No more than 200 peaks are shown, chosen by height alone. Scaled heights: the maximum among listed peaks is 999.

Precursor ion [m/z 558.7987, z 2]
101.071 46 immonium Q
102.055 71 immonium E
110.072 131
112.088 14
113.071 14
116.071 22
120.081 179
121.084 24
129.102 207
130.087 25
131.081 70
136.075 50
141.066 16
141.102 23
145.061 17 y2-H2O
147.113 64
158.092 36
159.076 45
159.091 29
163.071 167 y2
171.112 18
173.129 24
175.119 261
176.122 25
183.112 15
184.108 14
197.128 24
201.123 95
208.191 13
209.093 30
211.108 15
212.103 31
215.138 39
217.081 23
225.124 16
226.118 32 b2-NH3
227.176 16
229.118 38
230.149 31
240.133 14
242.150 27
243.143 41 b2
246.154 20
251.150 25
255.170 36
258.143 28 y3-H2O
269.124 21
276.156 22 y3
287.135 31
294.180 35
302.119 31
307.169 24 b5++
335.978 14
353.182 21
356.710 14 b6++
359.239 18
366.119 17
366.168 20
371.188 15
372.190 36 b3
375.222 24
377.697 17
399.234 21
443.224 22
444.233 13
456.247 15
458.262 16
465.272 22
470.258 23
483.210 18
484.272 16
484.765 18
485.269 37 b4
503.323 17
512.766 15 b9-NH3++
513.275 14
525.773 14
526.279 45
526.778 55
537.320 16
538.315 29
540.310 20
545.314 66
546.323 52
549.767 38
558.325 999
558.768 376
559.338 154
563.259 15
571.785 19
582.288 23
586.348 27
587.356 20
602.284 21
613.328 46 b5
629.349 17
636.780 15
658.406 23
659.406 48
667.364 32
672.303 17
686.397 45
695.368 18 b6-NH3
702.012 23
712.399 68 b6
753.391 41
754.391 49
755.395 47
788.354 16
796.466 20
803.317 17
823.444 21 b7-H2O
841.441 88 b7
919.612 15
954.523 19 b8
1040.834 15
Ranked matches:
#1 NKELQVELSG - 0.99
Modified residues: none
Chemical formula: C47H81N13O18
Monoisotopic mass: 1115.5823 Da
Precursor error: +0.5 ppm
Share of listed intensity explained: 15%
Organism: Mus musculus
Precursor neutral mass: 1115.583 Da
Residues whose order the peaks leave open: N1-K2, S9-G10

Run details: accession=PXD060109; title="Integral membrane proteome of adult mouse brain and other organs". The material is from Mus musculus. Recorded for this sample: genotype: wild type; material: forebrain; extract: integral membrane fraction (carbonate-extracted); time: adult. Cleavage enzyme: trypsin.